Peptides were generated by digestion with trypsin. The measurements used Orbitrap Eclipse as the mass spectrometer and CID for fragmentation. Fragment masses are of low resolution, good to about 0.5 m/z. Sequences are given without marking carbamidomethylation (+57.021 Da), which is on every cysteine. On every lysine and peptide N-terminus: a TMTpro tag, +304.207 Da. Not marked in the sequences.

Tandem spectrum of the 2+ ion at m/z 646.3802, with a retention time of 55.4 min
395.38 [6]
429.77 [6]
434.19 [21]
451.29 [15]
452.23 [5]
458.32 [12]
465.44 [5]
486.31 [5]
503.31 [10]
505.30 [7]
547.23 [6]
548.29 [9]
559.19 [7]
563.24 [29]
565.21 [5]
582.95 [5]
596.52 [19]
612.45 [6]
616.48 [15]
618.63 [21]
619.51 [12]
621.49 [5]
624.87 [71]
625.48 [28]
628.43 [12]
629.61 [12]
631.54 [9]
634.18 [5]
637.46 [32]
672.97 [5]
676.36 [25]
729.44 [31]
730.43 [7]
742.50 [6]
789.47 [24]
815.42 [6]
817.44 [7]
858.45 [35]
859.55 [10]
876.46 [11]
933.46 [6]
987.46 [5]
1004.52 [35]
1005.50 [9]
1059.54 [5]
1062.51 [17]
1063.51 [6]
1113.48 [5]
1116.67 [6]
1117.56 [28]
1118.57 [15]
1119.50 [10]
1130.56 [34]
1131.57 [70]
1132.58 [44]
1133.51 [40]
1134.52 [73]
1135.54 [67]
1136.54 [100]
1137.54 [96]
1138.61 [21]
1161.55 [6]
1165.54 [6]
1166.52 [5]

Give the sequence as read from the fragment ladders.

For the precursor at m/z 646.3802 in charge state 2+, the neutral mass is 1290.746 Da.

y series, read from the C-terminus, beginning at water plus a proton (19.018):
y 503.31: +484.29 = a gap that this step does not resolve
y 616.48: +113.17 = L/I
y 729.44: +112.96 = L/I
y 858.45: +129.01 = E
Subtract the last y ion from the whole peptide (MH+): 433.30 = E with the terminal +304.21

The b series goes from the N-terminus, and its starting value is a proton (1.007):
b1 434.19: +433.18 = E with the terminal +304.21
b2 563.24: +129.05 = E
b3 676.36: +113.12 = L/I
b4 789.47: +113.11 = L/I
b5 876.46: +86.99 = S
b6 933.46: +57.00 = G
b7 1004.52: +71.06 = A
b8 1117.56: +113.04 = L/I
Taking water and the last b ion from MH+ leaves 156.18 = R

The spectrum is assigned to EEILSGALR, calculated mass 1290.747 Da. Telling L from I takes more than these masses.

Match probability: 0.95
Ions assigned: 429.77 = y8^2 | 434.19 = b1 | 486.31 = y5-NH3 | 503.31 = y5 | 563.24 = b2 | 616.48 = y6 | 637.46 = parent-H2O^2 | 676.36 = b3 | 729.44 = y7 | 730.43 = y7 M+1 | 789.47 = b4 | 858.45 = y8 | 859.55 = y8 M+1 | 876.46 = b5 | 933.46 = b6 | 1004.52 = b7 | 1005.50 = b7 M+1 | 1117.56 = b8 | 1118.57 = b8 M+1